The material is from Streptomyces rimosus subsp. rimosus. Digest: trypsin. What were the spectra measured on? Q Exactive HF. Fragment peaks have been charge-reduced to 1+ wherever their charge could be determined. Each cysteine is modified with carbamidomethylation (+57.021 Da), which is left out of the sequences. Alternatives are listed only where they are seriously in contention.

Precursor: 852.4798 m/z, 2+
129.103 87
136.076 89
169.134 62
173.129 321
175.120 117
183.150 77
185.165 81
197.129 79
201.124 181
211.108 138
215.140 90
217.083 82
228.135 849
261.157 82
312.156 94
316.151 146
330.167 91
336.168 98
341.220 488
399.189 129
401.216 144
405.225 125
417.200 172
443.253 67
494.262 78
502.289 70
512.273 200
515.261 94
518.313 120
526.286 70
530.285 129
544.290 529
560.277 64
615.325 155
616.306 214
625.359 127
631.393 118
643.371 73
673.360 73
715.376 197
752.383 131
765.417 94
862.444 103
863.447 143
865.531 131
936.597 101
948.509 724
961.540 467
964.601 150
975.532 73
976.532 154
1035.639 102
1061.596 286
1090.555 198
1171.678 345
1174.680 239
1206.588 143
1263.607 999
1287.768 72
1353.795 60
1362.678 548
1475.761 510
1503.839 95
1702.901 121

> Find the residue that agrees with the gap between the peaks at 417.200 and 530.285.
Spacing 113.085 -> leucine or isoleucine (L/I), residue mass 113.084.

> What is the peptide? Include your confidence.
TVDTLLLPVHAPWNK (confidence 0.99)

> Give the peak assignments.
{"y1-H2O+": 129.103, "a2+": 173.129, "b2+": 201.124, "y2+": 261.157, "internal DTL-H2O": 312.156, "b3+": 316.151, "internal DTL": 330.167, "b4-H2O+": 399.189, "internal PVHA": 405.225, "b4+": 417.200, "internal DTLL": 443.253, "a5+": 502.289, "b5-H2O+": 512.273, "b5+": 530.285, "y4+": 544.290, "y5+": 615.325, "b6-H2O+": 625.359, "b6+": 643.371, "y6+": 752.383, "y8+": 948.509, "y9+": 1061.596, "y10+": 1174.680, "y11+": 1287.768, "y13+": 1503.839}

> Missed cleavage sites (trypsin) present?
No missed cleavages.

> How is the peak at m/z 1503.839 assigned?
The ion y13+ accounts for m/z 1503.839: the last 13 residues (DTLLLPVHAPWNK), charge 1+.

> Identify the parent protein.
Metal-dependent hydrolase (SRIMR7_07565, A0ABY3YX94), residues 150 to 164.

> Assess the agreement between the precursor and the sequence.
Error in ppm: +2.6 (calculated m/z 852.4776).